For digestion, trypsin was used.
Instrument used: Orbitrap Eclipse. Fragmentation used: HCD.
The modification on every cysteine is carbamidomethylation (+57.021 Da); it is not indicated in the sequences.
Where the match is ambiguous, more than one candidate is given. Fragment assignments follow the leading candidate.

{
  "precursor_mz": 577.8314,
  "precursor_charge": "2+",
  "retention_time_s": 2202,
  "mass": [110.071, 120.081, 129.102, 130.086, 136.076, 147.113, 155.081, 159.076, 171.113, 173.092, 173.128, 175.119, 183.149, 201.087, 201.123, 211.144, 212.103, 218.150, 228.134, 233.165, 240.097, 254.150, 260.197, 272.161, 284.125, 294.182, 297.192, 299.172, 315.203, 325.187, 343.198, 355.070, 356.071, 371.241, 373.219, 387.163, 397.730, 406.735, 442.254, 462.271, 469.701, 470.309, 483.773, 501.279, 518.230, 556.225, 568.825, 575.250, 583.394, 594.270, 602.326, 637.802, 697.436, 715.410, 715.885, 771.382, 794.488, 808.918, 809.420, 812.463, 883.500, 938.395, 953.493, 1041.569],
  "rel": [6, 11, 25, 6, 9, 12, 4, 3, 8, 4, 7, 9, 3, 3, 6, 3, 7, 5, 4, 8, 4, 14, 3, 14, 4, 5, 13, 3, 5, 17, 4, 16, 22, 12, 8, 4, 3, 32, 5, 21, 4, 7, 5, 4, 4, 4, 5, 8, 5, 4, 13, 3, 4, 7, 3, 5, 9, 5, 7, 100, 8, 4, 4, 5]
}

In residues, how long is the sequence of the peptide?
Its length is 11 residues.

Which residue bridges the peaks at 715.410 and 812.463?
For a gap of 97.053, the match is proline (P), with residue mass 97.053.

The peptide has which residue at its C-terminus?
Arginine, symbol R.

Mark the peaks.
y1 175.119
y3 373.219
y4 501.279
y5 602.326
y6 715.410
y7 812.463
y7++ 406.735
y8 883.500
y8++ 442.254
y10 1041.569
b2 171.113
b3 272.161
b4 343.198
y7-H2O++ 397.730
y9-H2O++ 483.773
b3-H2O 254.150
b4-H2O 325.187
a4 315.203
p-H2O++ 568.825
TA-H2O internal 155.081
GT internal 159.076
TA internal 173.092
PL-CO internal 183.149
PL internal 211.144

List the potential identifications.
LGTAPLTQPTR
ID confidence: 0.99

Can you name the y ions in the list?
y1, y3, y4, y5, y6, y7, y8 and y10.

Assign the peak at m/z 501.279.
The ion y4 accounts for m/z 501.279: the last 4 residues (QPTR), charge 1+.